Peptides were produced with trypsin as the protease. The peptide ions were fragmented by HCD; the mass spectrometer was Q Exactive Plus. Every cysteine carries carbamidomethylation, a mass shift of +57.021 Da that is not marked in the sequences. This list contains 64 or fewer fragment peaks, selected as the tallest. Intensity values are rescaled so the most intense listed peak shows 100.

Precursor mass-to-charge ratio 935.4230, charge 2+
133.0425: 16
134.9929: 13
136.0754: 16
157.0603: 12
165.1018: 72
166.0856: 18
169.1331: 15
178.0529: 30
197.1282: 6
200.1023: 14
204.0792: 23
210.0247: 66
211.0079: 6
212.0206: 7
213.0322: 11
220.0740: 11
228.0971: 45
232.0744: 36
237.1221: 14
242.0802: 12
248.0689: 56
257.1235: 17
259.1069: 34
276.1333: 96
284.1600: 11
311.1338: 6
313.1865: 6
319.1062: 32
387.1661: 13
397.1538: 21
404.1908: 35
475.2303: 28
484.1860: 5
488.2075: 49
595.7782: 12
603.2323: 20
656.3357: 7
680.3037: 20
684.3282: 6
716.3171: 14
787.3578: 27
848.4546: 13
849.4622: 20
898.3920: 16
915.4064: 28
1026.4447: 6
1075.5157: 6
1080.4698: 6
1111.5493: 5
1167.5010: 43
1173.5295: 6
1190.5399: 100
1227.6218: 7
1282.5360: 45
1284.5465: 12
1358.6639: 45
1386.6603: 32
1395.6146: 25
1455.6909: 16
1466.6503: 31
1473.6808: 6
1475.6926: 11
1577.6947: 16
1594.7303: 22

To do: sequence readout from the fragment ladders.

At charge 2+, a precursor m/z of 935.4230 gives a neutral mass of 1868.831 Da.

y-ion series, C-terminus onward, starting at 19.018 (water plus a proton):
y1 166.0856: +147.0678 = F
y2 237.1221: +71.0365 = A
y3 397.1538: +160.0317 = C(+57.02)
y4 484.1860: +87.0322 = S
y6 680.3037: +196.1177 = a gap that could be P + V
y? 1080.4698: +400.1661 = a gap, left open
y? 1167.5010: +87.0312 = S
y? 1282.5360: +115.0350 = D
y? 1395.6146: +113.0786 = L/I
y? 1466.6503: +71.0357 = A
Delta (MH+ - last y): 403.19 = a gap, left open

b series, read from the N-terminus, beginning at a proton (1.007):
b2 276.1333: +275.1260 = a gap that could be F + Q, or K + M(+15.99)
b3 404.1908: +128.0575 = Q
b4 475.2303: +71.0395 = A
b? 1075.5157: +600.2854 = a gap, left open
b? 1190.5399: +115.0242 = D
b? 1386.6603: +196.1204 = a gap that could be P + V
b? 1473.6808: +87.0205 = S
Gap from the last b ion to MH+ - H2O: 378.15 = a gap, left open

Across the two ladders, b 1075.5157 to the complement of y 1080.4698: 285.14 = a gap that could be E + R, or V + W

These singly charged ions give only part of the sequence: [275.1260]QALDS[285.14]D[196.1204]SCAF. Leu and Ile weigh the same, so both are written L.

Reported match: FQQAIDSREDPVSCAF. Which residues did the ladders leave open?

Gap 275.1260 -> FQ (275.127)
Gap 285.14 -> RE (285.144)
Gap 196.1204 -> PV (196.121)
The whole peptide comes to 1868.836 Da, against 1868.831 measured.

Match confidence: firm
Assigned peaks: {"166.0856": "y1+", "237.1221": "y2+", "397.1538": "y3+", "484.1860": "y4+", "680.3037": "y6+", "1080.4698": "y9+", "1167.5010": "y10+", "1282.5360": "y11+", "1395.6146": "y12+", "1466.6503": "y13+", "1594.7303": "y14+", "276.1333": "b2+", "404.1908": "b3+", "475.2303": "b4+", "1075.5157": "b9+", "1190.5399": "b10+", "595.7782": "b10++", "1386.6603": "b12+", "1473.6808": "b13+", "1577.6947": "y14-NH3+", "259.1069": "b2-NH3+", "387.1661": "b3-NH3+", "1173.5295": "b10-NH3+", "1455.6909": "b13-H2O+", "1358.6639": "a12+", "169.1331": "internal PV-CO", "197.1282": "internal PV", "200.1023": "internal QA", "204.0792": "internal CA-CO", "220.0740": "internal SC-CO", "232.0744": "internal CA", "248.0689": "internal SC", "257.1235": "internal QQ", "284.1600": "internal PVS", "313.1865": "internal QAI", "319.1062": "internal SCA", "488.2075": "internal DSRE", "133.0425": "C(cam) immonium"}